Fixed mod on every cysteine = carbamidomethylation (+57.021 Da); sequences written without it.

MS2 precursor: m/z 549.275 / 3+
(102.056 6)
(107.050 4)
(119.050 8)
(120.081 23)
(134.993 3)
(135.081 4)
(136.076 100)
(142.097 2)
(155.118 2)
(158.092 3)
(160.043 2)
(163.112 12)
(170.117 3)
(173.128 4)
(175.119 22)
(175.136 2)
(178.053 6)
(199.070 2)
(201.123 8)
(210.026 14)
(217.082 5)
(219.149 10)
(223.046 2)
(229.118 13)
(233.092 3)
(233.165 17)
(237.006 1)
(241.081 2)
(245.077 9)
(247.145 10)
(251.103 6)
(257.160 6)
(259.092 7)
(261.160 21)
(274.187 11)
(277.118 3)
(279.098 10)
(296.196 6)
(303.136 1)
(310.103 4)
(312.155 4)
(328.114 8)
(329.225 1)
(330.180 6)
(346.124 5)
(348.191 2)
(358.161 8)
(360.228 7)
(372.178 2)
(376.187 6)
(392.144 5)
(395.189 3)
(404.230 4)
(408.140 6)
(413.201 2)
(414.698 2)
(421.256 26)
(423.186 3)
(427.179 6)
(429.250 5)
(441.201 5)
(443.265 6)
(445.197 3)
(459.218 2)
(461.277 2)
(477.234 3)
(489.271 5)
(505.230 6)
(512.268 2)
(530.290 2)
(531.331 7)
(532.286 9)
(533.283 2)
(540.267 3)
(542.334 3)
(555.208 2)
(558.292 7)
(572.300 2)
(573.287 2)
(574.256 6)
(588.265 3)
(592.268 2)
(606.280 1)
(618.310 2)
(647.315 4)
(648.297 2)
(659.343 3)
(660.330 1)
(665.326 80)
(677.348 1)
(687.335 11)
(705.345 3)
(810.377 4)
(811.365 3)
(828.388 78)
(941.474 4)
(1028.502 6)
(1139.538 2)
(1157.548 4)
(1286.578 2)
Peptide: IFVEESIYDEFVR
Reliability: very strong, 99%
Other contenders: nothing close
Mods: none
Molecular formula: C77H112N16O24
Theoretical neutral mass: 1644.8035 Da
Intensity explained: 77%
Bonds covered: 10 of 12
Protein: Aldehyde dehydrogenase 1A1 (ALDH1A1, P00352)
Protein positions: 309-321
Order taken from the database: I1-F2, D9-E10
Annotated peaks: 175.12 -> y1, 274.19 -> y2, 421.26 -> y3, 665.33 -> y5, 828.39 -> y6, 414.70 -> y6++, 941.47 -> y7, 1028.50 -> y8, 1157.55 -> y9, 1286.58 -> y10, 261.16 -> b2, 360.23 -> b3, 489.27 -> b4, 618.31 -> b5, 705.35 -> b6, 158.09 -> y1-NH3, 257.16 -> y2-NH3, 404.23 -> y3-NH3, 532.29 -> y4-H2O, 647.32 -> y5-H2O, 648.30 -> y5-NH3, 810.38 -> y6-H2O, 811.37 -> y6-NH3, 1139.54 -> y9-H2O, 687.34 -> b6-H2O, 233.17 -> a2, 461.28 -> a4, 677.35 -> a6, 173.13 -> internal SI-CO, 199.07 -> internal ES-H2O, 201.12 -> internal SI, 217.08 -> internal ES, 219.15 -> internal FV-CO, 229.12 -> internal VE, 241.08 -> internal EE-H2O, 245.08 -> internal DE, 247.15 -> internal FV, 251.10 -> internal YD-CO, 259.09 -> internal EE, 277.12 -> internal EF, 279.10 -> internal YD, 328.11 -> internal EES-H2O, 346.12 -> internal EES, 358.16 -> internal VEE, 376.19 -> internal FVE, 392.14 -> internal DEF, 408.14 -> internal YDE, 505.23 -> internal FVEE, 555.21 -> internal YDEF, 102.06 -> imm(E), 120.08 -> imm(F), 136.08 -> imm(Y)

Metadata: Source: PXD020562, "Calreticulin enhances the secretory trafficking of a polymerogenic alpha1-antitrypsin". The sample under study is from Homo sapiens. Sample details: strain: Huh7.5; material: hepatoma cells; treatment: transfected with eYFP-ATZ; extract: GFP-Trap pull-down of eYFP-ATZ. Enzymatic digestion was performed using trypsin. The method of fragmentation was HCD.